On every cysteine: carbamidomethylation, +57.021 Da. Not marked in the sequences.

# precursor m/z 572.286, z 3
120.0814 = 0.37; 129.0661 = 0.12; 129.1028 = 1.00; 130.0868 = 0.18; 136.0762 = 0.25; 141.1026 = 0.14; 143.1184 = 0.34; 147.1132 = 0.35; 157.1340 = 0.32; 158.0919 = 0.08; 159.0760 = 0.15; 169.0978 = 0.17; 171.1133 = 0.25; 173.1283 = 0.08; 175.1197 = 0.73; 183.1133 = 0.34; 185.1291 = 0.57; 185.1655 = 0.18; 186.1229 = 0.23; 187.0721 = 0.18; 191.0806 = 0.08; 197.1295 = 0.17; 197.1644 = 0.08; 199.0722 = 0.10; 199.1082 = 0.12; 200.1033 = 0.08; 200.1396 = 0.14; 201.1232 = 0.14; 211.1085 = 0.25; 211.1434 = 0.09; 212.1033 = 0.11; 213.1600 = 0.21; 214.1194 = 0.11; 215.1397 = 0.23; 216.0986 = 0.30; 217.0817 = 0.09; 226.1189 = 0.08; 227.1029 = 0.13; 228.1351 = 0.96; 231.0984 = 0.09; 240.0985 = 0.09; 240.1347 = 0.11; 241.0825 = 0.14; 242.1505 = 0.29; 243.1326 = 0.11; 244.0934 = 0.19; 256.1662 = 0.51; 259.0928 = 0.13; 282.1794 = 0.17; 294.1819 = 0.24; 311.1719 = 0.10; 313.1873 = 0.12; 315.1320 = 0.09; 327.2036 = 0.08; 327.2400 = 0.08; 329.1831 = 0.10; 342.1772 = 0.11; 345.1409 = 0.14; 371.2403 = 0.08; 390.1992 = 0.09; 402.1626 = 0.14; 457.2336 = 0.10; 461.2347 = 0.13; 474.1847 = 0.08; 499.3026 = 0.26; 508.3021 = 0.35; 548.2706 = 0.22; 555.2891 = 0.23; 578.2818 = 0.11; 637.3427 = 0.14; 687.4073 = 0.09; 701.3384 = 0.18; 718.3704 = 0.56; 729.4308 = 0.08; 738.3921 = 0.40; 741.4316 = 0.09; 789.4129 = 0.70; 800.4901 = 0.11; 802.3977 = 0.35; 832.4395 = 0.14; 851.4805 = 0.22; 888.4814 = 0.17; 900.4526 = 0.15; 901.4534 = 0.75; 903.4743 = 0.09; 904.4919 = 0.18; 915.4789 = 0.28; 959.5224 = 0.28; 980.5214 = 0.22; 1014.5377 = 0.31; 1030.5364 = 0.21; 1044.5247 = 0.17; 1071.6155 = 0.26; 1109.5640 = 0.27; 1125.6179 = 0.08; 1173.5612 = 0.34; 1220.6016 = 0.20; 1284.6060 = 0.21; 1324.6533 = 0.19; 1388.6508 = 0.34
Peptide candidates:
  LNVSQEELTEHLM(ox)R, almost certain, 99%
PTMs: oxidation on M13
Chemical formula: C71H119N21O26S
Calculated monoisotopic mass: 1713.8356 Da
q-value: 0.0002
Protein's organism: Streptomyces rimosus
Residues whose order the peaks leave open: L1-N2, S4-Q5, E10-M13
Matched peaks: 158.0919 [y1-NH3], 175.1197 [y1], 200.1396 [a2], 211.1085 [b2-NH3], 228.1351 [b2], 327.2036 [b3], 371.2403 [y3-CH4SO], 508.3021 [y4-CH4SO], 578.2818 [y9-H2O^2+], 637.3427 [y5-CH4SO], 701.3384 [y5], 738.3921 [y6-CH4SO], 802.3977 [y6], 851.4805 [y7-CH4SO], 915.4789 [y7], 980.5214 [y8-CH4SO], 1044.5247 [y8], 1109.5640 [y9-CH4SO], 1173.5612 [y9], 1324.6533 [y11-CH4SO], 1388.6508 [y11]

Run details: The sample comes from Streptomyces rimosus subsp. rimosus. Sample conditions: material: cells. The digestion used trypsin. Run on Q Exactive HF. These are deconvoluted peaks, so an ion of higher charge, the precursor included, can appear at its 1+ m/z.